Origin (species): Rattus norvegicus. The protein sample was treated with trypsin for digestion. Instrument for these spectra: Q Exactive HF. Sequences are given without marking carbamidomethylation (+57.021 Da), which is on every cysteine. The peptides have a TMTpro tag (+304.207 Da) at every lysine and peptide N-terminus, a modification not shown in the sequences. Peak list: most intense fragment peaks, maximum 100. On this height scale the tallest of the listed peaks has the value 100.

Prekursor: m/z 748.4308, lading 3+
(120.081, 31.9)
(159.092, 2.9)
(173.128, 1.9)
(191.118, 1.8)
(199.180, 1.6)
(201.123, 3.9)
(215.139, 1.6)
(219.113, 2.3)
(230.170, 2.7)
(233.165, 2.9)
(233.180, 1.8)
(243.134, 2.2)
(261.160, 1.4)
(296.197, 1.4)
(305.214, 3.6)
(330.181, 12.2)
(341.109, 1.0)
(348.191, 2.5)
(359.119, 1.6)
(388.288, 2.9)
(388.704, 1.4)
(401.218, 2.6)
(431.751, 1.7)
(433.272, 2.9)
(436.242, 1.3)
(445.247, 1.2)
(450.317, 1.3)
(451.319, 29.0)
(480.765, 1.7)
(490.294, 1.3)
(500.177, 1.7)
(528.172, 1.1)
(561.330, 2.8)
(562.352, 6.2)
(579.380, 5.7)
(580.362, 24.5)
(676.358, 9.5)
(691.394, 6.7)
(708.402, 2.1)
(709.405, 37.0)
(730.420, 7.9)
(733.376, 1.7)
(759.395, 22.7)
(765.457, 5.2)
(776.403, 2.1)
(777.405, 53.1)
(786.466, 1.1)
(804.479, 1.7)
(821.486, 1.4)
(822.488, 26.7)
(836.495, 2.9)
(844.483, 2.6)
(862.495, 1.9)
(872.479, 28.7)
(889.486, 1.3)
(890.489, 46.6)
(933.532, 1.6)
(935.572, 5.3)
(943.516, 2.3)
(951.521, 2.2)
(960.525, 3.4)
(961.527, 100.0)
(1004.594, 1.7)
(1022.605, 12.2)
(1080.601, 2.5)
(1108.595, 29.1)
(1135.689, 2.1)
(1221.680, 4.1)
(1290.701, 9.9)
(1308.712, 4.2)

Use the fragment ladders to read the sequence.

Converting the precursor at m/z 748.4308 (3+) to neutral mass gives 2242.271 Da.

The y series goes from the C-terminus, and its starting value is water plus a proton (19.018):
y1 451.319: +432.301 = K(+304.21)
y2 580.362: +129.043 = E
y3 709.405: +129.043 = E
y4 822.488: +113.083 = L/I
y5 935.572: +113.084 = L/I
y6 1022.605: +87.033 = S
y7 1135.689: +113.084 = L/I
From the final y ion to the full peptide (MH+): 1107.59 = an unread stretch

Beginning at a proton (1.007), read the b ions from the N-terminus:
b1 433.272: +432.265 = Q with the terminal +304.21
b2 490.294: +57.022 = G
b3 561.330: +71.036 = A
b4 676.358: +115.028 = D
b5 777.405: +101.047 = T
b6 890.489: +113.084 = L/I
b7 961.527: +71.038 = A
b8 1108.595: +147.068 = F
b9 1221.680: +113.085 = L/I
b10 1308.712: +87.032 = S

Answer: the peptide is QGADTLAFISLLEEK, with calculated mass 2242.271 Da. Note that the steps do not separate L from I.

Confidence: 99%
Fragment matches: 120.081 = F immonium, 173.128 = IS-CO internal, 191.118 = AF-CO internal, 201.123 = IS internal, 215.139 = TL internal, 219.113 = AF internal, 233.165 = FI-CO internal, 243.134 = LE internal, 261.160 = FI internal, 305.214 = intact tag, 330.181 = FIS-H2O internal, 348.191 = FIS internal, 433.272 = b1, 451.319 = y1, 490.294 = b2, 561.330 = b3, 562.352 = y2-H2O, 580.362 = y2, 676.358 = b4, 691.394 = y3-H2O, 709.405 = y3, 759.395 = b5-H2O, 777.405 = b5, 804.479 = y4-H2O, 822.488 = y4, 862.495 = a6, 872.479 = b6-H2O, 890.489 = b6, 933.532 = a7, 935.572 = y5, 943.516 = b7-H2O, 961.527 = b7, 1004.594 = y6-H2O, 1022.605 = y6, 1080.601 = a8, 1108.595 = b8, 1135.689 = y7, 1221.680 = b9, 1290.701 = b10-H2O, 1308.712 = b10